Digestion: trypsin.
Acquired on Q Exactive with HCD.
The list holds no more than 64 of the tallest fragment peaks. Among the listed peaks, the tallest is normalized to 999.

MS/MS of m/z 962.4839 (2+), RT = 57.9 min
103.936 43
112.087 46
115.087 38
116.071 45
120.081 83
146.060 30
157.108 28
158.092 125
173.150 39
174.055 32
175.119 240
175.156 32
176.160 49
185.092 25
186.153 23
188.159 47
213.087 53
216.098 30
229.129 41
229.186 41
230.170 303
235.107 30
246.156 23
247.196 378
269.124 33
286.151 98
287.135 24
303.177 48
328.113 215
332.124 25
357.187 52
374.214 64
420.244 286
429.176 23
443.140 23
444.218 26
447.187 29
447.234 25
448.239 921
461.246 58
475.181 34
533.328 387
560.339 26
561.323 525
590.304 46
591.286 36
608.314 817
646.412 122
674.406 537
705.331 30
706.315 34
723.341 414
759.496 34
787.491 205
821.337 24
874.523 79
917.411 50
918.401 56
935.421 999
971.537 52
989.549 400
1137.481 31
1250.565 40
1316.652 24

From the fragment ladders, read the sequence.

The precursor's neutral mass is 1922.953 Da, given m/z 962.4839 and charge 2+.

y ions read from the C-terminal end; the starting point is water plus a proton (19.018):
y1 175.119: +156.101 = R
y2 246.156: +71.037 = A
y3 303.177: +57.021 = G
y4 374.214: +71.037 = A
y5 461.246: +87.032 = S
y6 608.314: +147.068 = F
y7 723.341: +115.027 = D
y9 935.421: +212.080 = a gap, perhaps D + P
y11 1137.481: +202.060 = a gap, perhaps A + M, or D + S
y12 1250.565: +113.084 = L/I
Last y ion to whole peptide (MH+): 673.40 = residues left unassigned

In the b series, reading runs from the N-terminus and begins at a proton (1.007):
b ion 448.239: +447.232 = a gap, perhaps A + M(+15.99), or M + S, after taking off the terminal +229.16
b ion 561.323: +113.084 = L/I
b ion 674.406: +113.083 = L/I
b ion 787.491: +113.085 = L/I
b ion 874.523: +87.032 = S
b ion 989.549: +115.026 = D
b ion 1316.652: +327.103 = residues left unassigned

Reading, N- to C-terminus: [447.232 Da]LLLSD[212.080 Da]DFSAGAR (unresolved stretches are given as masses). L = Leu or Ile.

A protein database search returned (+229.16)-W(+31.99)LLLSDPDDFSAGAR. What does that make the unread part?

447.232: (+229.16)-W(+31.99), 447.232 by calculation
212.080: PD, 212.080 by calculation
Peptide mass: 1922.958 Da (calculated).

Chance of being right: 90%
Peak annotations: 175.119 is y1, 246.156 is y2, 303.177 is y3, 374.214 is y4, 461.246 is y5, 608.314 is y6, 723.341 is y7, 935.421 is y9, 1137.481 is y11, 1250.565 is y12, 448.239 is b1, 561.323 is b2, 674.406 is b3, 787.491 is b4, 874.523 is b5, 989.549 is b6, 1316.652 is b9, 157.108 is y1-H2O, 158.092 is y1-NH3, 229.129 is y2-NH3, 286.151 is y3-NH3, 357.187 is y4-NH3, 444.218 is y5-NH3, 590.304 is y6-H2O, 591.286 is y6-NH3, 705.331 is y7-H2O, 706.315 is y7-NH3, 821.337 is y8-NH3, 917.411 is y9-H2O, 918.401 is y9-NH3, 971.537 is b6-H2O, 420.244 is a1, 533.328 is a2, 646.412 is a3, 759.496 is a4, 185.092 is int DP-CO, 213.087 is int DP, 216.098 is int SAG, 235.107 is int FS, 287.135 is int SAGA, 328.113 is int DPD, 443.140 is int DPDD, 475.181 is int PDDF, 112.087 is immonium R-NH3, 120.081 is immonium F, 230.170 is whole tag